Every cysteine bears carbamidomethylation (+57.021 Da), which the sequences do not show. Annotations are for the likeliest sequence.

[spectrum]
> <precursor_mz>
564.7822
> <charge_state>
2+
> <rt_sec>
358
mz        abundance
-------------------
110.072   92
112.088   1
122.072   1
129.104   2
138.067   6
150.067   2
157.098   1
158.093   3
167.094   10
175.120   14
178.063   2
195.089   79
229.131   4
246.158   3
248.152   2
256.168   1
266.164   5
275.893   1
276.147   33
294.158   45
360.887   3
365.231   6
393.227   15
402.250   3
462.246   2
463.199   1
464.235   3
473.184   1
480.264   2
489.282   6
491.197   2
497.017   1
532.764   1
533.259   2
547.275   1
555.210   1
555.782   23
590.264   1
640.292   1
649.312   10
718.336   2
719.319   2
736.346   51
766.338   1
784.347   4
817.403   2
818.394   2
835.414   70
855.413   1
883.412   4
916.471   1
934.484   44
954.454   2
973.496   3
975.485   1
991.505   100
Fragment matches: 175.12 = y1, 246.16 = y2, 402.25 = y4, 489.28 = y5, 649.31 = y6, 736.35 = y7, 835.41 = y8, 934.48 = y9, 991.51 = y10, 195.09 = b2, 294.16 = b3, 393.23 = b4, 480.26 = b5, 640.29 = b6, 784.35 = b8, 883.41 = b9, 954.45 = b10, 158.09 = y1-NH3, 229.13 = y2-NH3, 718.34 = y7-H2O, 719.32 = y7-NH3, 817.40 = y8-H2O, 818.39 = y8-NH3, 916.47 = y9-H2O, 973.50 = y10-H2O, 276.15 = b3-H2O, 462.25 = b5-H2O, 766.34 = b8-H2O, 167.09 = a2, 266.16 = a3, 365.23 = a4, 555.78 = precursor-H2O++, 129.10 = GV-CO internal, 157.10 = GV internal, 256.17 = GVV internal, 110.07 = imm(H), 112.09 = imm(R-NH3)
Top hit: HGVVSCSGVAR
Certainty: 99%
Modifications: only the fixed ones | Monoisotopic mass: 1127.5506 Da | Matched intensity: 95% | Backbone bonds with an ion: 10 of 10 | Protein: Major centromere autoantigen B (CENPB, P07199)

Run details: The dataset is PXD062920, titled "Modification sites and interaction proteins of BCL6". The sample under study is from Homo sapiens. Sample details: material: BCL6 immunocomplex gel band; extract: BCL6 immunoprecipitation, in-gel trypsin digest; treatment: bait: BCL6. The proteins were cleaved with trypsin. Tandem mass spectra were obtained on Orbitrap Fusion Lumos by means of HCD fragmentation.